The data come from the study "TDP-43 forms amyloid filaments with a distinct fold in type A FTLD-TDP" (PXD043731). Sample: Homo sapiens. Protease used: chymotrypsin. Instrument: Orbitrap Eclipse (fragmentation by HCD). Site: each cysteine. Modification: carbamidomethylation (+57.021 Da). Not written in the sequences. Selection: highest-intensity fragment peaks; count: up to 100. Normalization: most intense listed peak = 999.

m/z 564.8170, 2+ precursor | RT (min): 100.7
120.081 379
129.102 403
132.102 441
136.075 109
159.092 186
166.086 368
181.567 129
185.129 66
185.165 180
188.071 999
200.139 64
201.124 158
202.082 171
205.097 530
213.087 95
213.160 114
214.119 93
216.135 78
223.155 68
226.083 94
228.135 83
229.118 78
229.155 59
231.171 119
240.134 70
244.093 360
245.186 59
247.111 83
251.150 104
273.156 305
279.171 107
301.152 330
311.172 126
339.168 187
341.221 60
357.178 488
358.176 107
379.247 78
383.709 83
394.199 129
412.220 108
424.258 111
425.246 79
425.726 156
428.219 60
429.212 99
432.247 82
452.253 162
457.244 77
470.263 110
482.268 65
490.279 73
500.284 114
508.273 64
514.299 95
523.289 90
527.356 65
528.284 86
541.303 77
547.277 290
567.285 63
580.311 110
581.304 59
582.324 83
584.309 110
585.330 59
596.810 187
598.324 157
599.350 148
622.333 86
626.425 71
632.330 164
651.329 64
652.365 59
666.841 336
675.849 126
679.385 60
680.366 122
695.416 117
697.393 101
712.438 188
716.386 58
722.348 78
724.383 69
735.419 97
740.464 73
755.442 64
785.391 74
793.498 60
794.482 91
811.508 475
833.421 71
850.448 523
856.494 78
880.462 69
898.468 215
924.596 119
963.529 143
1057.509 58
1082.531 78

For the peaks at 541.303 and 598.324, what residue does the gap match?
Gap of 57.021 observed, consistent with residue mass 57.021 for glycine (G).

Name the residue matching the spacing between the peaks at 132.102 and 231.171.
Here the gap is 99.069, a match for valine (V) with its residue mass of 99.068.

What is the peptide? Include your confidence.
ENLIAGVSGGVL (0.99)

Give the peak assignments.
* 132.102 = y1
* 231.171 = y2
* 432.247 = y5
* 244.093 = b2
* 357.178 = b3
* 470.263 = b4
* 541.303 = b5
* 598.324 = b6
* 697.393 = b7
* 898.468 = b10
* 213.160 = y2-H2O
* 226.083 = b2-H2O
* 339.168 = b3-H2O
* 452.253 = b4-H2O
* 523.289 = b5-H2O
* 580.311 = b6-H2O
* 581.304 = b6-NH3
* 679.385 = b7-H2O
* 680.366 = b7-NH3
* 880.462 = b10-H2O
* 202.082 = int SGG
* 214.119 = int GGV
* 228.135 = int AGV
* 301.152 = int GVSG
* 341.221 = int NLI

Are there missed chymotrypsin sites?
Number missed: 1, directly after L3.